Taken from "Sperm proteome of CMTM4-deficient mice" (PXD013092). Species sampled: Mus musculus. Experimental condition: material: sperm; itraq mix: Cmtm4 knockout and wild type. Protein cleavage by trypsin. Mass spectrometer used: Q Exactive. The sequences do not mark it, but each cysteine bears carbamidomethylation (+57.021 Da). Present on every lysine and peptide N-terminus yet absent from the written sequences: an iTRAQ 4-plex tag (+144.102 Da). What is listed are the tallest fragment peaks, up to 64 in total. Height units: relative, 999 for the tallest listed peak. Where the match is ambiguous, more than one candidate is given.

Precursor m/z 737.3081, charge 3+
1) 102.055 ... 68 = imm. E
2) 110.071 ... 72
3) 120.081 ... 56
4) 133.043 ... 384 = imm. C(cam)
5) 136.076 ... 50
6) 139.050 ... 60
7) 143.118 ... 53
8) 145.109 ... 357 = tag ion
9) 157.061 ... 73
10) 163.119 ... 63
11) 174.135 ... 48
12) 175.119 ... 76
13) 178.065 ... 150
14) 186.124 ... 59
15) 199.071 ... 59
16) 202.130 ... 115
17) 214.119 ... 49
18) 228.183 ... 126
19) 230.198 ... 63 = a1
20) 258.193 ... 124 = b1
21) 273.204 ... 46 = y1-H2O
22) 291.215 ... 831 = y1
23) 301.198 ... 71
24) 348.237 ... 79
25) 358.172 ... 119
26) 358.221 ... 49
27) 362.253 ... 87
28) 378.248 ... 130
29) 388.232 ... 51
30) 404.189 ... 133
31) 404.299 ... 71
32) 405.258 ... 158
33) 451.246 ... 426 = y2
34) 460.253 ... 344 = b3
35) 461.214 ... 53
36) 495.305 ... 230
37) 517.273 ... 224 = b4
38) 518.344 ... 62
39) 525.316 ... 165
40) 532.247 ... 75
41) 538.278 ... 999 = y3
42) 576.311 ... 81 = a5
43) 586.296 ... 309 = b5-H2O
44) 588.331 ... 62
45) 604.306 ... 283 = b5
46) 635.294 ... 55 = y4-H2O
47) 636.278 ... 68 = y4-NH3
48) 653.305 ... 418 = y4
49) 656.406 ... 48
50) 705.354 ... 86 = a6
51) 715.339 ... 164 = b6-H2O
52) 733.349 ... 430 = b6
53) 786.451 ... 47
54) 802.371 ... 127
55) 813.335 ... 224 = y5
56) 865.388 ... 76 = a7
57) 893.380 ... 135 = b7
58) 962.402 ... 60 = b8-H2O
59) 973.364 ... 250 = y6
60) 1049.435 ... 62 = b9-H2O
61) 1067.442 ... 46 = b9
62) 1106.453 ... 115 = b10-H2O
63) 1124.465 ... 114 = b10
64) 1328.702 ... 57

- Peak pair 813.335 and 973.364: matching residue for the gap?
  Difference 160.029, in line with cysteine (C) with carbamidomethylation (residue mass 160.031).

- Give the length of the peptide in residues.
  Length: 17 residues.

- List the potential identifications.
  LSDGSECSSGICCN[+0.9840]SCK
How sure: very strong

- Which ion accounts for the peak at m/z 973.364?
  Assignment for m/z 973.364: y6, i.e. the last 6 residues (CCNSCK), charge 1+.

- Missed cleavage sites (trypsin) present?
  No, none.

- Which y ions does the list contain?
  y1, y2, y3, y4, y5 and y6.

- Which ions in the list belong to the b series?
  b1, b3, b4, b5, b6, b7, b9 and b10.